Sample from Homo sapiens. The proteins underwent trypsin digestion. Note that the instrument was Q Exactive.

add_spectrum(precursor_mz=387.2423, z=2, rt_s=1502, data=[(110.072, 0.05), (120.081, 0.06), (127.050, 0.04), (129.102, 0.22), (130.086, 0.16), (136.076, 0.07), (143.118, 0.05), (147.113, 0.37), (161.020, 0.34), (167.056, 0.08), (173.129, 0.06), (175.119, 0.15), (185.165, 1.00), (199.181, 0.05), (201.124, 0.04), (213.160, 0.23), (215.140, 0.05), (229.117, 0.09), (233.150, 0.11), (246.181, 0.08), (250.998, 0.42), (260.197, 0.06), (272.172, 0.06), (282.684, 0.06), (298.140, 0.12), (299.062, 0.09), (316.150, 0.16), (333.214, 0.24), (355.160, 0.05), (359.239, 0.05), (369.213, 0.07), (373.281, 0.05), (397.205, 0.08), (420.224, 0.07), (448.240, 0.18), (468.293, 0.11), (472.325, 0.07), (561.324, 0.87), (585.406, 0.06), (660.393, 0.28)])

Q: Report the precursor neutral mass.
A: 772.470 Da, i.e. (m/z − 1.00728) × 2.

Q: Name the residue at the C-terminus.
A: The residue is lysine (K).

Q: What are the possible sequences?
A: LVLDSVK
Match confidence: 99%

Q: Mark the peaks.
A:
ion	m/z
y1	147.113
y2	246.181
y3	333.214
y4	448.240
y5	561.324
y6	660.393
b2	213.160
y1-H2O	129.102
y1-NH3	130.086
a2	185.165
internal-LD-CO	201.124
internal-LD	229.117
internal-LDS-H2O	298.140
internal-LDS	316.150

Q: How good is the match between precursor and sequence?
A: Calculated m/z 387.2420 implies an error of +0.8 ppm.

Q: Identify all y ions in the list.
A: y1, y2, y3, y4, y5 and y6.